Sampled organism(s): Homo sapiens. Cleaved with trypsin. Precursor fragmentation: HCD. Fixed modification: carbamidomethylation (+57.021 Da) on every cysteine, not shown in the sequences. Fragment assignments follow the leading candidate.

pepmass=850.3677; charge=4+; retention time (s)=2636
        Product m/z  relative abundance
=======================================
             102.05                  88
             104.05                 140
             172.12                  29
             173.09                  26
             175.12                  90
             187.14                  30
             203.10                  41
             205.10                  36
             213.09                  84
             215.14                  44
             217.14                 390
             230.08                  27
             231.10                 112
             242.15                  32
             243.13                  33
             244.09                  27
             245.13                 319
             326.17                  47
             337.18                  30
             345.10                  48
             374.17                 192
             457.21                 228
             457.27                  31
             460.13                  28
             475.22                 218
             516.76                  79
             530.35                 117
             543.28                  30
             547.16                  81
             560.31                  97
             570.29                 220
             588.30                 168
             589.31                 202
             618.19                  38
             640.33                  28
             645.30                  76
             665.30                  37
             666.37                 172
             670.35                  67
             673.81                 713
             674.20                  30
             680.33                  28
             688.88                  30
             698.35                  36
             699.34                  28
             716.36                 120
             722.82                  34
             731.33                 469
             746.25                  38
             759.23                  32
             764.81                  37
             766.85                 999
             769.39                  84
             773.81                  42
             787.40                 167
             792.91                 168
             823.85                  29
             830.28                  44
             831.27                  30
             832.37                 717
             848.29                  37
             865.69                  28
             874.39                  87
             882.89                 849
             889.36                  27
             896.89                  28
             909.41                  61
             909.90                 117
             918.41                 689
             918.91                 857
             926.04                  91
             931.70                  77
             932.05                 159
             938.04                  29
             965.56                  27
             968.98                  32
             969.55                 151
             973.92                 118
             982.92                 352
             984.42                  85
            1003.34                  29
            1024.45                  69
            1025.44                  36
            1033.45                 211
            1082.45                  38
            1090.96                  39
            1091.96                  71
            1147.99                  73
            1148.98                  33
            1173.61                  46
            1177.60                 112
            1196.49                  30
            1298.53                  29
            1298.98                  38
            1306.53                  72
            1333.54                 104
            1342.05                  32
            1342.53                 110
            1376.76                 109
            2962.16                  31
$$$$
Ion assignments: 175.12 -> y1, 530.35 -> y4, 516.76 -> y8^2+, 645.30 -> y11^2+, 673.81 -> y12^2+, 731.33 -> y13^2+, 766.85 -> y14^2+, 832.37 -> y15^2+, 882.89 -> y16^2+, 918.41 -> y17^2+, 982.92 -> y18^2+, 1033.45 -> y19^2+, 1090.96 -> y20^2+, 1147.99 -> y21^2+, 1306.53 -> y24^2+, 1342.05 -> y25^2+, 245.13 -> b2, 374.17 -> b3, 475.22 -> b4, 588.30 -> b5, 716.36 -> b6, 787.40 -> b7, 1333.54 -> b12, 665.30 -> y12-NH3^2+, 722.82 -> y13-NH3^2+, 823.85 -> y15-NH3^2+, 909.41 -> y17-H2O^2+, 909.90 -> y17-NH3^2+, 973.92 -> y18-H2O^2+, 1024.45 -> y19-H2O^2+, 1082.45 -> y20-NH3^2+, 1196.49 -> y22-H2O^2+, 457.21 -> b4-H2O, 570.29 -> b5-H2O, 698.35 -> b6-H2O, 699.34 -> b6-NH3, 769.39 -> b7-H2O, 217.14 -> a2, 560.31 -> a5, 173.09 -> internal-AT, 187.14 -> internal-TI-CO, 203.10 -> internal-ET-CO, 213.09 -> internal-ET-H2O, 215.14 -> internal-TI, 230.08 -> internal-DN, 231.10 -> internal-ET, 242.15 -> internal-IQ, 243.13 -> internal-LE, 345.10 -> internal-DDN, 457.27 -> internal-LETI, 460.13 -> internal-DDND, 102.05 -> Imm-E, 104.05 -> Imm-M, 918.91 -> y17^2+ 13C
Interpretation: MLETIQASDDNDTEATMADGGAEEEEDRKAR - 99%
Chemical formula: C133H216N40O60S2 | Theoretical neutral mass: 3397.4522 Da | Mass error: -3.1 ppm | Backbone bonds with an ion: 20 of 30 | Species: Homo sapiens | Neutral mass: 3397.442 Da